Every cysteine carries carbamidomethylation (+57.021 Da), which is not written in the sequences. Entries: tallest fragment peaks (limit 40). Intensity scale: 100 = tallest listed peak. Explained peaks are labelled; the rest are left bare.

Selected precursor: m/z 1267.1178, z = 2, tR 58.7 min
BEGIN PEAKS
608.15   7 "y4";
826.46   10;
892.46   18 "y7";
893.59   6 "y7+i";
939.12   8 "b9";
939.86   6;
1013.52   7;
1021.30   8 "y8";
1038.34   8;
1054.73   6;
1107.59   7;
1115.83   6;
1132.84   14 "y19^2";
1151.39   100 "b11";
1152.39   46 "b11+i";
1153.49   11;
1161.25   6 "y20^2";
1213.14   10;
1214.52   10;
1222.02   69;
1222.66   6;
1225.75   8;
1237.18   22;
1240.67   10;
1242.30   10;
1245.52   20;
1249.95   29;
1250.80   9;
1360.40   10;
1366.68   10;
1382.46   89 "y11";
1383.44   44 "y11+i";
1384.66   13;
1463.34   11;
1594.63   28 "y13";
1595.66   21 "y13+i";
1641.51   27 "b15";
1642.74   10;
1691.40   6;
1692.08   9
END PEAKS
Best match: VLGPAACRNPDIFTEVANCCIR [90%]
PTMs: only the fixed ones | Formula: C106H173N33O33S3 | Calculated mass: 2532.2036 Da | Precursor error: +6.9 ppm | Protein match: E3 ubiquitin-protein ligase HUWE1 (HUWE1, Q7Z6Z7) | Protein positions: 1873-1894 | Organism: Homo sapiens | Residues whose order the peaks leave open: V1-L2, P4-N9, P10-D11, I12-T14, V16-N18, C19-R22

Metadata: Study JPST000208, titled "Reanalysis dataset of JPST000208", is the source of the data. The sample derives from Homo sapiens. SILAC-labelled cell lysates (SW480 light, SW620 heavy) mixed, digested, separated by strong cation exchange fractionation followed by reversed-phase nanoLC-MS/MS with CID on an LTQ Orbitrap Velos. Conditions of this sample: material: cultured cells; health: colorectal cancer; mixed cell lines: SW480 (non-metastatic) and SW620 (metastatic). Cleaved with trypsin. Source instrument: LTQ Orbitrap Velos. Fragment m/z values are accurate only to about 0.5.